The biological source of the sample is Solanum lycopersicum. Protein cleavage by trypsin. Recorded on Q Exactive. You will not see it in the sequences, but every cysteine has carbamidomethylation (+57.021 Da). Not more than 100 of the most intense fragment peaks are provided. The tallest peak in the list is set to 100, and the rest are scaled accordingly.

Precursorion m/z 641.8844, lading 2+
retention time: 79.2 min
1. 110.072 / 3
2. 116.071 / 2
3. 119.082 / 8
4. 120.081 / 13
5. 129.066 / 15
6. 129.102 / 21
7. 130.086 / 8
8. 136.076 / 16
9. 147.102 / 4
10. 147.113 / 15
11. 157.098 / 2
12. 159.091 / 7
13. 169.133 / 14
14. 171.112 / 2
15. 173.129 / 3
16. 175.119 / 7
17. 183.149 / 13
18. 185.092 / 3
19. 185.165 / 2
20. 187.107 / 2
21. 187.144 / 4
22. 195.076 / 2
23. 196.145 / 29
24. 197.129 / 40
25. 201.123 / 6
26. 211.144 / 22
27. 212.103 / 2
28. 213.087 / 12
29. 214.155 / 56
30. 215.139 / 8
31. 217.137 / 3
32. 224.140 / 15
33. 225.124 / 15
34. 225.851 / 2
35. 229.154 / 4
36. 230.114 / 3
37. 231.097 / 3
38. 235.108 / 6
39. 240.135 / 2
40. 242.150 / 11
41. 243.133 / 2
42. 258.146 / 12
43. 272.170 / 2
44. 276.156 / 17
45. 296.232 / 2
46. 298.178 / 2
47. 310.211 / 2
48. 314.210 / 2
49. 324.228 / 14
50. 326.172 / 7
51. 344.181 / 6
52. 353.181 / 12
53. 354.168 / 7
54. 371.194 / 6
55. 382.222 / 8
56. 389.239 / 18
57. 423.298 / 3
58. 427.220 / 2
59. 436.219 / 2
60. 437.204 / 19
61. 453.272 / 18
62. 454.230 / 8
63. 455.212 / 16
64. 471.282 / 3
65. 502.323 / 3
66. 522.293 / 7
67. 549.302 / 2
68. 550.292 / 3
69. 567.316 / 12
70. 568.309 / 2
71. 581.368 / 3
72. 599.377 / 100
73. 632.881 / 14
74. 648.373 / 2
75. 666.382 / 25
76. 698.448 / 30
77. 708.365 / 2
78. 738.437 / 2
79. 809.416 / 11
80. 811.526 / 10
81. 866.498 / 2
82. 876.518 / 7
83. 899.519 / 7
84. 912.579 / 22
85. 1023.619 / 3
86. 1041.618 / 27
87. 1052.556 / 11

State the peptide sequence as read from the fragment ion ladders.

A precursor at m/z 641.8844 with charge 2+ means a neutral mass of 1281.754 Da.

The y series is read from the C-terminus and starts from water plus a proton (19.018):
y1 147.113: +128.095 = K
y2 276.156: +129.043 = E
y3 389.239: +113.083 = L/I
y4 502.323: +113.084 = L/I
y5 599.377: +97.054 = P
y6 698.448: +99.071 = V
y7 811.526: +113.078 = L/I
y8 912.579: +101.053 = T
y9 1041.618: +129.039 = E
Remaining mass between the last y ion and MH+: 241.14 = a gap (could be L/I + Q, in either order)

b-ion ladder, read starting at the N-terminus, from a single proton (1.007):
b2 242.150: +241.143 = a gap (could be L/I + Q, in either order)
b3 371.194: +129.044 = E

What the steps support is <241.143>ETLVPLLEK; they leave the rest open. Mass does not tell L from I, so L stands for either.

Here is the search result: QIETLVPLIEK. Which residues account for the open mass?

- QI: calculated 241.143, observed 241.143
Its calculated mass is 1281.754 Da, and the precursor gives 1281.754.

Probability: 0.99
Identified fragments: 129.102 = y1-H2O | 130.086 = y1-NH3 | 147.113 = y1 | 169.133 = int. VP-CO | 183.149 = int. PL-CO | 187.144 = int. TL-CO | 197.129 = int. VP | 211.144 = int. PL | 213.087 = int. ET-H2O | 214.155 = a2 | 215.139 = int. TL | 224.140 = b2-H2O | 225.124 = b2-NH3 | 231.097 = int. ET | 242.150 = b2 | 243.133 = int. IE | 258.146 = y2-H2O | 276.156 = y2 | 310.211 = int. LVP | 314.210 = int. TLV | 324.228 = int. PLI | 326.172 = int. IET-H2O | 344.181 = int. IET | 353.181 = b3-H2O | 354.168 = b3-NH3 | 371.194 = b3 | 389.239 = y3 | 423.298 = int. LVPL | 453.272 = int. PLIE | 454.230 = b4-H2O | 455.212 = b4-NH3 | 502.323 = y4 | 567.316 = b5-H2O | 581.368 = y5-H2O | 599.377 = y5 | 632.881 = p-H2O++ | 666.382 = b6-H2O | 698.448 = y6 | 811.526 = y7 | 876.518 = b8-H2O | 912.579 = y8 | 1023.619 = y9-H2O | 1041.618 = y9